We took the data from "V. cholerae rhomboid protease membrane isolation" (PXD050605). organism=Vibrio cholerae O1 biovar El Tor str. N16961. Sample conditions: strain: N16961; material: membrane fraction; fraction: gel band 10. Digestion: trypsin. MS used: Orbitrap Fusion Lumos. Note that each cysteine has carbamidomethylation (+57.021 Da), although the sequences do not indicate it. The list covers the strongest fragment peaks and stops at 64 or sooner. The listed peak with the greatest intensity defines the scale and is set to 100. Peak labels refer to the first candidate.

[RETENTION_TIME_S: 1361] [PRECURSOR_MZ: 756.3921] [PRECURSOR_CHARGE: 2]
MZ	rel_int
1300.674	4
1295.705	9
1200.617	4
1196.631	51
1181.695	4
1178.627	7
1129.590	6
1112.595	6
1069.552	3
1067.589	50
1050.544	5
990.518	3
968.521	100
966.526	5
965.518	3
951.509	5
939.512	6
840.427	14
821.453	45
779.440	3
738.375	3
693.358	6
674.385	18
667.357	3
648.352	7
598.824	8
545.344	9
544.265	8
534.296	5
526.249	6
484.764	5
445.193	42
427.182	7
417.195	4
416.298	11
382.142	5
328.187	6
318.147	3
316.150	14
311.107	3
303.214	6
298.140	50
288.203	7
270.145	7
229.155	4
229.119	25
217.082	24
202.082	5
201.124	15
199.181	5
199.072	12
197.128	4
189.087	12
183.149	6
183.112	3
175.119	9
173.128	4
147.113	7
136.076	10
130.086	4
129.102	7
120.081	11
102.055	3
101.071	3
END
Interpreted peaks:
102.055	imm E
120.081	imm F
129.102	y(1)-H2O+
130.086	y(1)-NH3+
147.113	y(1)+
173.128	internal TV-CO
183.112	internal TV-H2O
189.087	a(2)+
199.072	b(2)-H2O+
201.124	internal TV
217.082	b(2)+
229.119	internal VE
298.140	b(3)-H2O+
303.214	y(2)+
316.150	b(3)+
328.187	internal VEV
416.298	y(3)+
417.195	a(4)+
427.182	b(4)-H2O+
445.193	b(4)+
484.764	y(7)++
526.249	b(5)-H2O+
534.296	y(8)++
544.265	b(5)+
545.344	y(4)+
598.824	y(9)++
648.352	y(10)++
674.385	y(5)+
821.453	y(6)+
968.521	y(7)+
1067.589	y(8)+
1178.627	y(9)-H2O+
1196.631	y(9)+
1295.705	y(10)+
Putative IDs:
1. DTVEVFFEEIRK [99%]
Modified residues: none
Chemical formula: C69H106N16O22
Calculated monoisotopic mass: 1510.7668 Da
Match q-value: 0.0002
Source protein: Integration host factor subunit alpha (ihfA, Q9KSN4)
Location: 25-36
Organism: Vibrio cholerae
Order not fixed by the main ion series: D1-T2